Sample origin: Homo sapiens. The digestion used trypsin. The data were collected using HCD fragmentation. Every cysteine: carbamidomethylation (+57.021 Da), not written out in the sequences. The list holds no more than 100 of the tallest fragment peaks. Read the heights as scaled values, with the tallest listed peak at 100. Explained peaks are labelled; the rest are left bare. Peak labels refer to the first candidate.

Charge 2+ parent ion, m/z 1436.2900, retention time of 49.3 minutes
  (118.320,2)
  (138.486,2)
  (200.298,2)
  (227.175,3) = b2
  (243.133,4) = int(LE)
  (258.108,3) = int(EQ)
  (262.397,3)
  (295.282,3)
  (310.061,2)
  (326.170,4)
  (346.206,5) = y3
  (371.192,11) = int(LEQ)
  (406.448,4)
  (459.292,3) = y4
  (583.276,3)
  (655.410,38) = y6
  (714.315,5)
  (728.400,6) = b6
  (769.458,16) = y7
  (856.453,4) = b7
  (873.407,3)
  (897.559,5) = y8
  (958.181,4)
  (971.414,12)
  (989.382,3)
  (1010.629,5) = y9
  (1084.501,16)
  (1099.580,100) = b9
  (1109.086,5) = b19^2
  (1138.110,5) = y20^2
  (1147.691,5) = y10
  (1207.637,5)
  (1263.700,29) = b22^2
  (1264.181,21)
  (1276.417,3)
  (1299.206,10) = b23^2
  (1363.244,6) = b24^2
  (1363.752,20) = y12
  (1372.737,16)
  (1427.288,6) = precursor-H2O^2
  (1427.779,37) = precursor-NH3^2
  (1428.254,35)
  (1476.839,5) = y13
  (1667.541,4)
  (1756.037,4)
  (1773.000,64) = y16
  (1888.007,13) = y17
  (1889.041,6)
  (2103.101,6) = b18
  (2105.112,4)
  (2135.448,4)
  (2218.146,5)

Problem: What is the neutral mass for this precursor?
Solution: Taking the proton mass 1.00728 off the m/z and then multiplying by 2 gives 2870.565 Da.

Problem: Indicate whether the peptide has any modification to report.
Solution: No.

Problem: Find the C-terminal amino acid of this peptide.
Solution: Lysine, written K.

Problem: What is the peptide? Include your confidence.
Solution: LILEQMQKDPQALSEHLKNPVIAQK
Assignment confidence: high, 99%
Next best: -

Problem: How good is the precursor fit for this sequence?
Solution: Since the calculated m/z is 1436.2917, the error works out to -1.2 ppm.

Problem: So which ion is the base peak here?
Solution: The ion b9 gives the peak at m/z 1099.580; it corresponds to the first 9 residues (LILEQMQKD), charge 1+.

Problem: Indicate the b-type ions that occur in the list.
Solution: b2, b6, b7, b9, b18, b19, b22, b23 and b24.